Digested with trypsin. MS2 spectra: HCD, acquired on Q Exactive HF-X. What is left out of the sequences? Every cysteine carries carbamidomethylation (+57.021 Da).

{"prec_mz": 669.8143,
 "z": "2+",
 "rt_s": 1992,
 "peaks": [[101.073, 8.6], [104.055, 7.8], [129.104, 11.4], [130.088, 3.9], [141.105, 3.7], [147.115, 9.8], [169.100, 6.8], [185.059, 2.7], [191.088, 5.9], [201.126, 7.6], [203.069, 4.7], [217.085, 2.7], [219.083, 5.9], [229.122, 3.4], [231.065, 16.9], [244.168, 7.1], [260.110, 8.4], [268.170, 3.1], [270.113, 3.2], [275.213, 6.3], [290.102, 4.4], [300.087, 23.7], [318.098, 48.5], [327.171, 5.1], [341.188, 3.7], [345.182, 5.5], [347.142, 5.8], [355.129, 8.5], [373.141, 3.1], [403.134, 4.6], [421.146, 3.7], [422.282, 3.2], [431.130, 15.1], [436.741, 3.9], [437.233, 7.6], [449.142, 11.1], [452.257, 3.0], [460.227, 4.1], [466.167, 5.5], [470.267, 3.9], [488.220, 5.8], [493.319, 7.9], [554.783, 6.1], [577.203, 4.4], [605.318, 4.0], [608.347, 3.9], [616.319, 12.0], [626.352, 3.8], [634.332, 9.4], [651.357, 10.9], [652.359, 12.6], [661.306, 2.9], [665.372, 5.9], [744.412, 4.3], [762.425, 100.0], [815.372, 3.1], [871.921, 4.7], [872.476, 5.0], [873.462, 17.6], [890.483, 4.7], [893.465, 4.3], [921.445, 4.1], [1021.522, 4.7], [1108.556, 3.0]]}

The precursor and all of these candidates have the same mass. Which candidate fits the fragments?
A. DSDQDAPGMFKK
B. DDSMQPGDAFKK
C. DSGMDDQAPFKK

Pick B, DDSMQPGDAFKK. Count the b and y ions that match: 7 for A, 15 for B and 4 for C.

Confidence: 99%
What each peak is: 101.073: imm Q | 104.055: imm M | 129.104: y1-H2O | 130.088: y1-NH3 | 147.115: y1 | 191.088: internal SM-CO | 203.069: a2 | 219.083: internal SM | 231.065: b2 | 260.110: internal MQ | 270.113: internal PGD | 275.213: y2 | 290.102: a3 | 300.087: b3-H2O | 318.098: b3 | 347.142: internal SMQ | 421.146: a4 | 422.282: y3 | 431.130: b4-H2O | 436.741: y8-H2O++ | 437.233: y8-NH3++ | 449.142: b4 | 488.220: internal PGDAF | 493.319: y4 | 554.783: y10++ | 577.203: b5 | 608.347: y5 | 616.319: internal PGDAFK | 661.306: precursor-NH3++ | 665.372: y6 | 744.412: y7-H2O | 762.425: y7 | 872.476: y8-H2O | 873.462: y8-NH3 | 890.483: y8 | 1021.522: y9 | 1108.556: y10